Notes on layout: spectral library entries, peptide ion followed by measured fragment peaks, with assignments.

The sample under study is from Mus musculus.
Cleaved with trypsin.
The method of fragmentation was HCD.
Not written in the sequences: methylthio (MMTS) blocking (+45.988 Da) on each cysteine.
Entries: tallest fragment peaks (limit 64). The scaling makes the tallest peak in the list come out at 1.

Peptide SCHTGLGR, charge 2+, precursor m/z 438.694
pk 244.166 1.00
pk 503.294 0.79 [y5]
pk 311.675 0.60 [y6-H2O++]
pk 660.356 0.56
pk 217.082 0.55
pk 320.680 0.54 [y6++]
pk 189.087 0.46
pk 547.273 0.39
pk 402.246 0.39 [y4]
pk 640.353 0.23 [y6]
pk 429.689 0.21 [p-H2O++]
pk 147.113 0.14
pk 406.753 0.14
pk 487.300 0.13
pk 175.119 0.13 [y1]
pk 374.095 0.12 [b3]
pk 276.109 0.12
pk 226.155 0.12
pk 209.041 0.11 [a2]
pk 395.179 0.11 [y7++]
pk 374.215 0.11
pk 731.369 0.11
pk 429.771 0.10
pk 616.341 0.10
pk 513.279 0.09
pk 386.173 0.09 [y7-H2O++]
pk 171.077 0.09
pk 161.038 0.08
pk 501.278 0.08
pk 154.050 0.08
pk 703.392 0.08
pk 601.287 0.08
pk 417.199 0.07
pk 145.061 0.07
pk 260.088 0.07
pk 201.123 0.07
pk 239.114 0.07
pk 294.120 0.06
pk 788.389 0.06
pk 460.240 0.06
pk 778.333 0.06
pk 357.250 0.06
pk 430.213 0.06
pk 287.063 0.05
pk 330.166 0.05
pk 622.342 0.05 [y6-H2O]
pk 246.156 0.05
pk 145.097 0.05
pk 485.284 0.05 [y5-H2O]
pk 702.394 0.05
pk 679.378 0.05
pk 356.085 0.04 [b3-H2O]
pk 475.143 0.04 [b4]
pk 789.405 0.04
pk 504.227 0.04
pk 173.092 0.04
pk 359.192 0.04
pk 159.077 0.04
pk 215.114 0.04 [y2-NH3]
pk 381.263 0.04
pk 399.187 0.04
pk 245.077 0.04
pk 232.141 0.04 [y2]
pk 730.397 0.04
Probability: 99%